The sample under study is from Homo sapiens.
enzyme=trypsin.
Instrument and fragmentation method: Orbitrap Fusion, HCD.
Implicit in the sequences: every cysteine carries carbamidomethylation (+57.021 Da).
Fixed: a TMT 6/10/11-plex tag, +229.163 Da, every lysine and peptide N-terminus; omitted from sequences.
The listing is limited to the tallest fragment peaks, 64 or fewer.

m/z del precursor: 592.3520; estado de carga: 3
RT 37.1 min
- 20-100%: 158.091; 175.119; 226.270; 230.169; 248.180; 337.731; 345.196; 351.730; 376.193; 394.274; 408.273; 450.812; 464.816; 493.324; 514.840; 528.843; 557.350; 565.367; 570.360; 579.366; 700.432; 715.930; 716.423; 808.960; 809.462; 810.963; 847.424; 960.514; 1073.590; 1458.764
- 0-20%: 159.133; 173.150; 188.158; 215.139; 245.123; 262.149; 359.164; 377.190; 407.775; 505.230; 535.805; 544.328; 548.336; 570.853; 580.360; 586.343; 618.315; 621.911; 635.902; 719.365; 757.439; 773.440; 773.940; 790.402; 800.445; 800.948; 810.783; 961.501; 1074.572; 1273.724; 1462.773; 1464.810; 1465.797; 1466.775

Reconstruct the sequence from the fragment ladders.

The 3+ precursor ion, m/z 592.3520, has neutral mass 1774.034 Da.

y ions in order from the C-terminus, measured from water plus a proton (19.018):
y1 175.119: +156.101 = R
y2 262.149: +87.030 = S
y3 376.193: +114.044 = N
y4 505.230: +129.037 = E
y5 618.315: +113.085 = L/I
y6 719.365: +101.050 = T
y7 790.402: +71.037 = A
y8 847.424: +57.022 = G
y9 960.514: +113.090 = L/I
y10 1073.590: +113.076 = L/I
Between the last y ion and the whole peptide (MH+): 701.45 = a gap that could be D + K(+229.16), after taking off the terminal +229.16

So far the sequence reads [701.45]LLGATLENSR, with masses in place of the unread parts. Any L could be I.

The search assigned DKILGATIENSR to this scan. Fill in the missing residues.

Gap 701.45 -> [TMT6plex]-DK[TMT6plex] (701.448)
Its calculated mass is 1774.035 Da, and the precursor gives 1774.034.

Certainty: confident
Annotated peaks: 579.366: b7 2+; 847.424: y8; 230.169: cleaved tag; 351.730: b2 2+; 175.119: y1; 408.273: b3 2+; 528.843: b6 2+; 960.514: y9; 345.196: b1; 715.930: y11 2+; 700.432: b9 2+; 376.193: y3; 493.324: b5 2+; 570.360: b7-H2O 2+; 464.816: b4 2+; 158.091: y1-NH3; 1073.590: y10; 245.123: y2-NH3; 635.902: b8 2+; 586.343: precursor-H2O 3+; 505.230: y4; 359.164: y3-NH3; 719.365: y6; 618.315: y5; 570.853: b7-NH3 2+; 215.139: internal-TI; 262.149: y2; 790.402: y7